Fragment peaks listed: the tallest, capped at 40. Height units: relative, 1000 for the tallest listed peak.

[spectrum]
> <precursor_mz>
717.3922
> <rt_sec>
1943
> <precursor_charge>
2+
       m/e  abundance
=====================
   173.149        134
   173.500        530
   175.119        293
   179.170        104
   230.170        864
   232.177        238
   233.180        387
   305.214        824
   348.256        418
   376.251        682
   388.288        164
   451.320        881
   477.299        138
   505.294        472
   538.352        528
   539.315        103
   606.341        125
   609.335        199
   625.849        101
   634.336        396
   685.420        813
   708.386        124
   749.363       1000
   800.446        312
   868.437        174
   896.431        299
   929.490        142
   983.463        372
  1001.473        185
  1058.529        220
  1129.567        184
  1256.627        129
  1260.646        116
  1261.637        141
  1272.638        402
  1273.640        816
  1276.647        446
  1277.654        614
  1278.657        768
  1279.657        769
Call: (tmtpro)-AEEDFSK(tmtpro)
Estimated confidence: 0.99
PTMs: a TMTpro tag on the N-terminus and a TMTpro tag on K7 | Chemical formula: C51[13C]14H102N10[15N]4O21 | Cleavages seen: 6 of 6 | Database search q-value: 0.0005 | Observed mass: 1432.770 Da
Assignments: 451.320 (y1) | 538.352 (y2) | 685.420 (y3) | 800.446 (y4) | 929.490 (y5) | 1058.529 (y6) | 376.251 (b1) | 505.294 (b2) | 634.336 (b3) | 749.363 (b4) | 896.431 (b5) | 983.463 (b6) | 348.256 (a1) | 477.299 (a2) | 606.341 (a3) | 868.437 (a5) | 708.386 (p-18^2) | 305.214 (tag ion)

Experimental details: Organism: Rattus norvegicus. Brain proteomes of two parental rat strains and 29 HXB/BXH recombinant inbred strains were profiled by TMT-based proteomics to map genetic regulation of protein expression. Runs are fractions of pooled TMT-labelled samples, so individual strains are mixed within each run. Experimental condition: material: whole brain. Protease: trypsin. Setup: Orbitrap Fusion, HCD.